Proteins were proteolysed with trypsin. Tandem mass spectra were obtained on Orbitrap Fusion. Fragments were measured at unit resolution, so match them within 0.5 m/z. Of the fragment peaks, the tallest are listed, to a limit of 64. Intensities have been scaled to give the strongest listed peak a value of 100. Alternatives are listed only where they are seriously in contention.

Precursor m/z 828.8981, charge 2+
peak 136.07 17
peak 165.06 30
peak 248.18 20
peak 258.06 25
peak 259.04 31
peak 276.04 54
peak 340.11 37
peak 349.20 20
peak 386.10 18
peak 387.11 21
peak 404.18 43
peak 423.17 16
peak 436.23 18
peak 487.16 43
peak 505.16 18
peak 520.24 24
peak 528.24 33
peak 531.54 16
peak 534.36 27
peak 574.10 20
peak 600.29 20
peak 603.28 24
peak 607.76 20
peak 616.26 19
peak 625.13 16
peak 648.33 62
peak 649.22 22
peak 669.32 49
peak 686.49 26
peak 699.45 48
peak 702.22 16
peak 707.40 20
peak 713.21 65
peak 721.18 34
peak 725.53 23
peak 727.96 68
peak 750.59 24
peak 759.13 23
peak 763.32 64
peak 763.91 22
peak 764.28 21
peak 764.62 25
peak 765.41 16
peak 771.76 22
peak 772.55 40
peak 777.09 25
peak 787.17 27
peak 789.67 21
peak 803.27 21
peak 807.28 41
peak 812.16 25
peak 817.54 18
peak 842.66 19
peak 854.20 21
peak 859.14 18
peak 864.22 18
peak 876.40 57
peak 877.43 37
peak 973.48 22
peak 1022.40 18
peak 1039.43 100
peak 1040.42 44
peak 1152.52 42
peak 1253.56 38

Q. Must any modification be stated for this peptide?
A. Reportable modification: yes; oxidation on M1.

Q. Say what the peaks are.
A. 136.07 Imm-Y | 248.18 y2 | 258.06 b2-H2O | 259.04 b2-NH3 | 276.04 b2 | 349.20 y3 | 386.10 b3-H2O | 387.11 b3-NH3 | 404.18 b3 | 487.16 b4-H2O | 505.16 b4 | 520.24 y9^2+ | 534.36 y5 | 600.29 b5-H2O | 648.33 y6 | 649.22 y6 M+1 | 763.32 y7 | 876.40 y8 | 877.43 y8 M+1 | 1022.40 y9-NH3 | 1039.43 y9 | 1040.42 y9 M+1 | 1152.52 y10 | 1253.56 y11

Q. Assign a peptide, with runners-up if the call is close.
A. M[Oxidation]QQTIYLDNNATTK
Probability: 99%
Runners-up: nothing close

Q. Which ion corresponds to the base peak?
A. It is y9 at m/z 1039.43: the last 9 residues (YLDNNATTK), charge 1+.